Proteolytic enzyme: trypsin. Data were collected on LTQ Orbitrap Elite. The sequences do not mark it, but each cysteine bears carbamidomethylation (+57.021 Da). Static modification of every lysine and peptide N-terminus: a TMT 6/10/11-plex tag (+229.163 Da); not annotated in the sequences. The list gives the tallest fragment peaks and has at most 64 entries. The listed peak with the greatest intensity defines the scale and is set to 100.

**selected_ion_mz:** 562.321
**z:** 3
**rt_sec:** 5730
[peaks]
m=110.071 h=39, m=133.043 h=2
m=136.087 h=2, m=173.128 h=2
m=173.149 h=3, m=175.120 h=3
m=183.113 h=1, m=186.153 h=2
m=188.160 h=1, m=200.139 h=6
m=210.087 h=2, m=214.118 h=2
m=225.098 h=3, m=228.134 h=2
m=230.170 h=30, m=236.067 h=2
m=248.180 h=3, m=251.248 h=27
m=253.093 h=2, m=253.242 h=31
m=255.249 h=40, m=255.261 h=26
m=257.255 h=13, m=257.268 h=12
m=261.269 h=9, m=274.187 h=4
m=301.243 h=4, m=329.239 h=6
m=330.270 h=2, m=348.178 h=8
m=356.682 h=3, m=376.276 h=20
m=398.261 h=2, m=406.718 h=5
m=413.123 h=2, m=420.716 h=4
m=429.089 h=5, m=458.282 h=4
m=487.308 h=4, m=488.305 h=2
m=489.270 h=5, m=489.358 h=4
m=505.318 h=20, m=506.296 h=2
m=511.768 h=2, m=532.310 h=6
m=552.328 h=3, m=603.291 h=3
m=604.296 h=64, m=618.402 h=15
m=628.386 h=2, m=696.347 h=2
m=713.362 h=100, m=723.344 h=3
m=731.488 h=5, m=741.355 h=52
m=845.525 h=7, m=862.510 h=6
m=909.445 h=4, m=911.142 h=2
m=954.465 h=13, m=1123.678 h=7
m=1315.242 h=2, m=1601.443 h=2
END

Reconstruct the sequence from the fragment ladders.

In neutral form, the 3+ precursor at m/z 562.321 has a mass of 1683.941 Da.

y series, read from the C-terminus, beginning at water plus a proton (19.018):
y1 376.276: +357.258 = K(+229.16)
y2 505.318: +129.042 = E
y3 618.402: +113.084 = L/I
y4 731.488: +113.086 = L/I
y5 845.525: +114.037 = N
Whole peptide (MH+) minus the last y ion: 839.42 = unidentified residues

Series: b; read from: N-terminus; start: a proton (1.007):
b1 329.239: +328.232 = V with the terminal +229.16
b2 489.270: +160.031 = C(+57.02)
b3 604.296: +115.026 = D
b4 741.355: +137.059 = H
b6 954.465: +213.110 = a gap (could be G + R, or N + V, in either order)

The complement of y 845.525 lies 99.08 from b 741.355: V

Spectrum assigned to VCDHVNLLEK (calc. 1683.938 Da). These steps cannot tell L from I.

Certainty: very strong, 99%
Peak labels:
a4+	713.362
b3+	604.296
b4+	741.355
imm. H	110.071
whole tag	230.170
y2+	505.318
y1+	376.276
y3+	618.402
b6+	954.465
y5+	845.525
b1+	329.239
y4+	731.488
b2+	489.270
a1+	301.243
y2-H2O+	487.308
b5++	420.716
b4-H2O+	723.344
internal-CDH	413.123
imm. C(cam)	133.043